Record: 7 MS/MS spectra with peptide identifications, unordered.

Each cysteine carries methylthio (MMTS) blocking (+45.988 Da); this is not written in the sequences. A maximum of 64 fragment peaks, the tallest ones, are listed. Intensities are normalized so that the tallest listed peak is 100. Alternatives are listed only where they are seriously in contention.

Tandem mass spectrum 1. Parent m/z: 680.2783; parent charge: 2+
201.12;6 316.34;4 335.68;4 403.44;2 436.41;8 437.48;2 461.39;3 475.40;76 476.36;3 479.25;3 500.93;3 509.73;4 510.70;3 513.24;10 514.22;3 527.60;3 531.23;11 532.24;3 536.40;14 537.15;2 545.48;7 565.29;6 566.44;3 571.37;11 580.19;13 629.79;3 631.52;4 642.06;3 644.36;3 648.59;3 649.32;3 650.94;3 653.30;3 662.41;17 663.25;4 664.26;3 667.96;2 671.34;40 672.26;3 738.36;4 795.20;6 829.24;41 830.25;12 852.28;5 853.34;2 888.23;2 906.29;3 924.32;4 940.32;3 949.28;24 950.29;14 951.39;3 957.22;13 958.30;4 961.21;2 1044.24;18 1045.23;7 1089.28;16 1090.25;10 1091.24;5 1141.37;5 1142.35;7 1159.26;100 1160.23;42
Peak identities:
mz,ion
201.12,b2+
479.25,y8++
513.24,b5-H2O+
531.23,b5+
532.24,b5+ 13C
565.29,y5+
566.44,y5+ 13C
571.37,y10-H2O++
580.19,y10++
629.79,y11++
662.41,y6-H2O+ or b6-H2O+
671.34,prec-H2O++
795.20,b7+
829.24,y7+
830.25,y7+ 13C
906.29,b8-H2O+
924.32,b8+
940.32,y8-NH3+
957.22,y8+
958.30,y8+ 13C
1044.24,y9+
1045.23,y9+ 13C
1141.37,y10-H2O+
1142.35,y10-NH3+
1159.26,y10+
1160.23,y10+ 13C
Possible sequences:
1. TVDSQCDETTSK (0.90)
Error: +6.7 ppm
Intensity explained: 60%
Protein: Calponin-homology (CH) domain-containing protein (BEMITA_LOCUS11380, A0A9P0CGX5)
Protein's organism: Bemisia tabaci
Measured neutral mass: 1358.542 Da
Stretches of unproven order: C6-D7, T9-K12

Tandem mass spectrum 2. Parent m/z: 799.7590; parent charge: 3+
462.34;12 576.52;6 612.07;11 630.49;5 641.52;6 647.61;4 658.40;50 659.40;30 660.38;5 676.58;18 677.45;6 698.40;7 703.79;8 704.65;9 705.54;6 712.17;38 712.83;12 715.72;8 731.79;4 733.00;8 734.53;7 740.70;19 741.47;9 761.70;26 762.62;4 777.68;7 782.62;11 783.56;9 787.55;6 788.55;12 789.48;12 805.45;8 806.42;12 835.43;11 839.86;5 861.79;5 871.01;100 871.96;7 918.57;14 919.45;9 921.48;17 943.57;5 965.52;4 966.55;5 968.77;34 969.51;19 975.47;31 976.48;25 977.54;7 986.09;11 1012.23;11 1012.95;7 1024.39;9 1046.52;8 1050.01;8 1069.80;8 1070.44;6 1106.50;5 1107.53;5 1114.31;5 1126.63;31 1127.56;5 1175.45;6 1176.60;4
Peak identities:
mz,ion
462.34,y4+
576.52,b11++
612.07,b12++
658.40,y6+
676.58,b13++
712.17,b14++
740.70,b15++
805.45,y7+
918.57,y8+
919.45,y8+ 13C
965.52,b10+
968.77,b19++
975.47,y9+
976.48,y9+ 13C
1012.23,b20++
1046.52,y10+
1069.80,b21++
Possible sequences:
1. GHAAPILYAAWAEAGLFPVSDLK (0.99)
Error: +1.0 ppm
Intensity explained: 37%
Protein: transketolase (BEMITA_LOCUS270, A0A9N9ZYM0)
Protein's organism: Bemisia tabaci
Measured neutral mass: 2396.255 Da
Stretches of unproven order: G1-A10, P18-V19, L22-K23

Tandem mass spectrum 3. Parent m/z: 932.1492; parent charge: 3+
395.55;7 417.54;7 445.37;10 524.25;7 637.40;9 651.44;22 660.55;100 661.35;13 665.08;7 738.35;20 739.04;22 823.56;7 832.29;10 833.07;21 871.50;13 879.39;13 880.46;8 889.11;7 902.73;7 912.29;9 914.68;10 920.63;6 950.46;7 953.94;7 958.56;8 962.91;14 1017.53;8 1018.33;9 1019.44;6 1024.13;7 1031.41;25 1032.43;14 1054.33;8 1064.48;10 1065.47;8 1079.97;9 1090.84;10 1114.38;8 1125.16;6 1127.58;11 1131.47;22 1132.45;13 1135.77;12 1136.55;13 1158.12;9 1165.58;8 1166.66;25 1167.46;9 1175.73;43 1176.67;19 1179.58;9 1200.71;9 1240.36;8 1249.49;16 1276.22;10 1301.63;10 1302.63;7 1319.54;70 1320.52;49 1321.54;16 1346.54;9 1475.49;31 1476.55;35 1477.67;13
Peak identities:
mz,ion
651.44,y12-H2O++
660.55,y12++
738.35,b13++
832.29,y15++
879.39,y7+
880.46,y7+ 13C
889.11,y16++
950.46,y8+
958.56,b18++
962.91,y17++
1017.53,y18-H2O++
1018.33,b9+
1019.44,b9+ 13C
1064.48,y9+
1065.47,y9+ 13C
1079.97,b20++
1114.38,b10-NH3+
1131.47,b10+
1132.45,b10+ 13C
1136.55,b21++
1165.58,y10+
1166.66,y21-H2O++
1175.73,y21++
1200.71,b22++
1249.49,y22++
1319.54,y12+
1320.52,y12+ 13C
1346.54,b12+
1475.49,b13+
1476.55,b13+ 13C
Possible sequences:
1. ILAFPSNQFLSQEPGTNAEILEFTK (0.99)
Error: +1.2 ppm
Intensity explained: 62%
Protein: Glutathione peroxidase (PHGPX2, A0A0U1XNR8)
Protein's organism: Bemisia tabaci
Measured neutral mass: 2793.426 Da
Stretches of unproven order: I1-A3, P5-Q8, S11-Q12, P14-G15, E19-I20, F23-K25

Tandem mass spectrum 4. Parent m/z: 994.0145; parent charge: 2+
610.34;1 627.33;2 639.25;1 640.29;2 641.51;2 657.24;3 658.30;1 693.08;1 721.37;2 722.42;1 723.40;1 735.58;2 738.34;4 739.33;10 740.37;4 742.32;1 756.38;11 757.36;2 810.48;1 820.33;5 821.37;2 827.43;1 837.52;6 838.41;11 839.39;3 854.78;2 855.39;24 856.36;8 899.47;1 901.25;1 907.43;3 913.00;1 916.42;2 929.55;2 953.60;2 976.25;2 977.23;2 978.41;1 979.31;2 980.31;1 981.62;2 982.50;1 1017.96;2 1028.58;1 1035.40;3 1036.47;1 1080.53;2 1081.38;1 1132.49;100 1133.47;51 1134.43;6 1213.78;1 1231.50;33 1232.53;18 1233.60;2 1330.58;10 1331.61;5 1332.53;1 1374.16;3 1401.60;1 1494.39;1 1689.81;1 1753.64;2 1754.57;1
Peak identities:
mz,ion
640.29,b7-NH3+
657.24,b7+
658.30,b7+ 13C
738.34,b8-H2O+
739.33,b8-NH3+
740.37,b8-NH3+ 13C
756.38,b8+
757.36,b8+ 13C
837.52,b9-H2O+
838.41,b9-NH3+
839.39,b9-NH3+ 13C
855.39,b9+
856.36,b9+ 13C
907.43,y9+
1035.40,y11+
1036.47,y11+ 13C
1132.49,y12+
1133.47,y12+ 13C
1231.50,y13+
1232.53,y13+ 13C
1330.58,y14+
1331.61,y14+ 13C
1753.64,b19+
1754.57,b19+ 13C
Possible sequences:
1. NALDDGAVVPGAGAFEVAVSK (0.90)
Error: +4.3 ppm
Intensity explained: 81%
Protein: Chaperonin (BEMITA_LOCUS10912, A0A9P0AI88)
Protein's organism: Bemisia tabaci
Measured neutral mass: 1986.014 Da
Stretches of unproven order: N1-A7, G11-A12, G13-V19, S20-K21

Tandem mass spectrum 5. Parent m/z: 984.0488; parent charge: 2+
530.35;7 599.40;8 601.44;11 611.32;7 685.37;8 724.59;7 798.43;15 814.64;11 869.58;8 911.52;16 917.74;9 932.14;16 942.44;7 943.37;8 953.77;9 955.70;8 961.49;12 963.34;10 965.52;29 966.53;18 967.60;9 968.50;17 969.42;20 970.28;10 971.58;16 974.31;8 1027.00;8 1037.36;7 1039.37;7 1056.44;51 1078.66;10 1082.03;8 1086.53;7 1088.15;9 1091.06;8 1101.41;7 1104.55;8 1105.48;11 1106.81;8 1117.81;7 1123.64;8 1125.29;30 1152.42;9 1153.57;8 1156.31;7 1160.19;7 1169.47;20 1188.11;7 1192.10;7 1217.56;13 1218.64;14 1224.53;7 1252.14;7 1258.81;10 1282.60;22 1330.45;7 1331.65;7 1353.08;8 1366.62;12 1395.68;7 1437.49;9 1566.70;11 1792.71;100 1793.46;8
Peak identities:
mz,ion
530.35,y4+
601.44,y5+
685.37,b6+
798.43,b7+
911.52,b8+
942.44,y8+
1039.37,y9-NH3+
1056.44,y9+
1169.47,y10+
1282.60,y11+
1366.62,b12+
1395.68,y12+
1437.49,b13+
1566.70,b14+
1792.71,b16+
Possible sequences:
1. DDIDIILINQNVAELIR (0.99)
Error: +4.8 ppm
Intensity explained: 38%
Protein: V-type proton ATPase subunit F (BEMITA_LOCUS14194, A0A9P0AJS5)
Protein's organism: Bemisia tabaci
Measured neutral mass: 1966.083 Da
Stretches of unproven order: D1-I5, Q10-V12

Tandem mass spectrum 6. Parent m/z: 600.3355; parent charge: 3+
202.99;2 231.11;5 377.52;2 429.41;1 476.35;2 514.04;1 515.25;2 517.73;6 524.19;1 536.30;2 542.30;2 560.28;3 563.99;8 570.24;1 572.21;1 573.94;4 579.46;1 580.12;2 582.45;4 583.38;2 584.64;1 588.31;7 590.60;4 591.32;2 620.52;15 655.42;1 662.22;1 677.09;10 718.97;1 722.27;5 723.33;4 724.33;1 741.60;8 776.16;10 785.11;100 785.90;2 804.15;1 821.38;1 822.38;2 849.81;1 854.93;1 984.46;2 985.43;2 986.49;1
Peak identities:
mz,ion
202.99,a2+
231.11,b2+
560.28,b5+
563.99,y10++
620.52,y11++
677.09,y12++
741.60,y13++
776.16,y14-H2O++
785.11,y14++
Possible sequences:
1. TESELLNALLSLKPDR (0.90)
Error: +0.6 ppm
Intensity explained: 69%
Protein: Small ribosomal subunit protein mS31 (BEMITA_LOCUS6646, A0A9P0F3R4)
Protein's organism: Bemisia tabaci
Measured neutral mass: 1797.985 Da
Stretches of unproven order: T1-E2, N7-R16

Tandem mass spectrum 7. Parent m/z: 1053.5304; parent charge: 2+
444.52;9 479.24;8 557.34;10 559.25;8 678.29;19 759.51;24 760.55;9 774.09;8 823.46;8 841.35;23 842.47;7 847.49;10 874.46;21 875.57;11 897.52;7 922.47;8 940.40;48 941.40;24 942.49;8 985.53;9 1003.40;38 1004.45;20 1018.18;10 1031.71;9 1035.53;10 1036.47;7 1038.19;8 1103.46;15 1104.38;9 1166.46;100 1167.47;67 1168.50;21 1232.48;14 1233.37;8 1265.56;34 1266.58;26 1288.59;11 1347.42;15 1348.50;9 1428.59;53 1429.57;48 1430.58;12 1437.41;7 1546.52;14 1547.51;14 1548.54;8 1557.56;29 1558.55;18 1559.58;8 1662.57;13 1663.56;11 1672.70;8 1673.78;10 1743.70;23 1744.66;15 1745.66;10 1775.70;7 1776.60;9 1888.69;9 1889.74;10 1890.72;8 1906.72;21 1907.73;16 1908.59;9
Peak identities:
mz,ion
559.25,y5+
678.29,b5+
759.51,y7+
760.55,y7+ 13C
841.35,b6+
842.47,b6+ 13C
874.46,y8+
875.57,y8+ 13C
922.47,b7-H2O+
940.40,b7+
941.40,b7+ 13C
1003.40,y9+
1004.45,y9+ 13C
1018.18,y16++
1103.46,b8+
1104.38,b8+ 13C
1166.46,y10+
1167.47,y10+ 13C
1232.48,b9+
1233.37,b9+ 13C
1265.56,y11+
1266.58,y11+ 13C
1347.42,b10+
1348.50,b10+ 13C
1428.59,y12+
1429.57,y12+ 13C
1557.56,y13+
1558.55,y13+ 13C
1662.57,b13+
1663.56,b13+ 13C
1743.70,y14+
1744.66,y14+ 13C
1775.70,b14+
1776.60,b14+ 13C
1888.69,b15+
1889.74,b15+ 13C
1906.72,y15+
1907.73,y15+ 13C
Possible sequences:
1. AKYWEYVYEDSLDLIAK (0.99)
Error: +5.0 ppm
Intensity explained: 77%
Protein: Citrate synthase (BEMITA_LOCUS7857, A0A7S5HG23)
Protein's organism: Bemisia tabaci
Measured neutral mass: 2105.046 Da
Stretches of unproven order: S11-L12, A16-K17

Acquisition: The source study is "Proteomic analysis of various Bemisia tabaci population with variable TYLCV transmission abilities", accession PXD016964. Sample species: Bemisia tabaci. Whole-body proteomes of nine laboratory-reared whitefly populations from two cryptic species (MEAM1 and MED) differing in their ability to transmit Tomato yellow leaf curl virus were compared. The aim was to find insect and bacterial symbiont proteins associated with efficient virus transmission, with three biological and three technical replicates per population. Sample details: material: whole adult insects; medium: cotton seedlings. The digest was prepared with trypsin. The experiment used LTQ Orbitrap Velos as its mass spectrometer. Fragment masses are of low resolution, good to about 0.5 m/z.